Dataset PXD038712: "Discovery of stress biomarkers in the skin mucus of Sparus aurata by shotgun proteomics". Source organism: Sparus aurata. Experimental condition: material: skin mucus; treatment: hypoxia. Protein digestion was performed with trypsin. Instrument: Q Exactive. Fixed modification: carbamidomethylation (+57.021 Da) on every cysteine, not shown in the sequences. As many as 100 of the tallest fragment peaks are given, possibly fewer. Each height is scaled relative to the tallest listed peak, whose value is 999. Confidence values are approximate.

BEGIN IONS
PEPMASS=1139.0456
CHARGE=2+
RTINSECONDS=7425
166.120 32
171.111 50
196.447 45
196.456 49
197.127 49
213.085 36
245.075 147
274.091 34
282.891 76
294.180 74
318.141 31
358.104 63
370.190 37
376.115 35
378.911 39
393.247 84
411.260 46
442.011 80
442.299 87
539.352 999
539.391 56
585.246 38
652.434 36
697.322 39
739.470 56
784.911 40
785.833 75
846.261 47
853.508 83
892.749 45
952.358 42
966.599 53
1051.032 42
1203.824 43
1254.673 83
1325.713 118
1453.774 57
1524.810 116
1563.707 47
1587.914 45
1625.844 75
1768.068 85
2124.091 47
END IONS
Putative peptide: EMDEFTAQAQCLNSLPPVVK
Probability: 98%
Mods: only the fixed ones | Elemental formula: C98H157N25O33S2 | Share of listed intensity explained: 65% | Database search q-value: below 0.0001 | From protein: Uncharacterized protein (A0A671U2A2) | Protein positions: 145-164 | Species: Sparus aurata | Precursor neutral mass: 2276.077 Da | Residues the ladder does not order: E1-D3, E4-F5, Q10-C11, P17-K20
Fragment matches: 539.352 = y5 | 245.075 = internal DE | 1325.713 = y12 | 1524.810 = y14 | 442.299 = y4 | 393.247 = internal PPVV | 853.508 = y8 | 1254.673 = y11 | 1625.844 = y15 | 294.180 = internal PPV | 358.104 = b3-H2O | 1453.774 = y13 | 739.470 = y7 | 966.599 = y9 | 197.127 = internal PV | 952.358 = b8 | 652.434 = y6 | 376.115 = b3